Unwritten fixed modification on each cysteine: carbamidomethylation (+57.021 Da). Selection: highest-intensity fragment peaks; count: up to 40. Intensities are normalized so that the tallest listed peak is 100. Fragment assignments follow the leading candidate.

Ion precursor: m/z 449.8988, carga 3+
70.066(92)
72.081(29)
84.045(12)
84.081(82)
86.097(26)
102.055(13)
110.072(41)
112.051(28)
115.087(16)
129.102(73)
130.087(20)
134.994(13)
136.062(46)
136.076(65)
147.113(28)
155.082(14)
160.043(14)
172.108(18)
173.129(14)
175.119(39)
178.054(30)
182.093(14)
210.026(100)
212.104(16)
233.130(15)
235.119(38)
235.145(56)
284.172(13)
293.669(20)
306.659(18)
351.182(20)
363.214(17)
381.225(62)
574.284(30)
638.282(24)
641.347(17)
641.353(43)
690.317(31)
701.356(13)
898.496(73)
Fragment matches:
147.113 y1 +K
284.172 y2 +H
381.225 y3 +P
641.347 y5 +PY
129.102 y1-H2O
130.087 y1-NH3
363.214 y3-H2O
690.317 b6-NH3
70.066 imm. P
84.045 imm. E-H2O
84.081 imm. K-NH3
102.055 imm. E
110.072 imm. H
136.076 imm. Y
Proposed peptide: KTHEPNPYPHK (confidence 0.90)
Modified residues: none
Calculated mass: 1346.6731 Da
Mass error: +1.1 ppm
Cleavages seen: 4 of 10
Protein's organism: Saccharomyces cerevisiae
Order not shown by the fragments: K1-N6, P7-Y8

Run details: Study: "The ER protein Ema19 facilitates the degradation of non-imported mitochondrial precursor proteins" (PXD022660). The study covers Chlamydomonas reinhardtii and Saccharomyces cerevisiae. Yeast grown in full glucose medium, glass-bead lysis, GFP-Trap pull-down, on-bead trypsin digest, C18 stage tips; 30 cm C18 column, 90 min gradient, Q Exactive HF, data-dependent top15 HCD. Experimental condition: material: cell lysate; medium: full medium with 2% glucose; extract: GFP-Trap co-immunoprecipitation, on-bead tryptic digest. The sample was digested using trypsin. Note that the instrument was Q Exactive HF. Peaks come from MaxQuant's processed lists, in which most multiply charged fragments are given as 1+.